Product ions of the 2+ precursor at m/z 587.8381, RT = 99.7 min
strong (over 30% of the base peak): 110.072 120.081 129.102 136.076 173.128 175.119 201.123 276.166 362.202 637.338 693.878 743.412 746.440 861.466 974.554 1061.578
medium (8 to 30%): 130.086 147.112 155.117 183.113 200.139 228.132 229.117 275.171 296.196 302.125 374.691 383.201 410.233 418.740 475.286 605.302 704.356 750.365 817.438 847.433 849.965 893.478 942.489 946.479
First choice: LSLN[+0.9840]GTLLSGAK
Chance of being right: 99%
Mods: deamidation on N4
Chemical formula: C51H91N13O18
Theoretical neutral mass: 1173.6605 Da
Matched intensity: 52%
Bond coverage: 8 of 11
Peak annotations: {"129.10": "y1-H2O", "130.09": "y1-NH3", "147.11": "y1", "173.13": "a2", "183.11": "b2-H2O", "200.14": "y2-H2O", "201.12": "b2", "229.12": "int(LN[+0.9840])", "275.17": "y3", "296.20": "b3-H2O", "362.20": "y4", "475.29": "y5", "746.44": "y8", "861.47": "y9", "974.55": "y10", "1061.58": "y11"}

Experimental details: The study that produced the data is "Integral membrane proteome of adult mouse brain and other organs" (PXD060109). The sample was sourced from Mus musculus. Sample details: genotype: wild type; material: forebrain; extract: integral membrane fraction (carbonate-extracted); time: adult. Digestion protease: trypsin.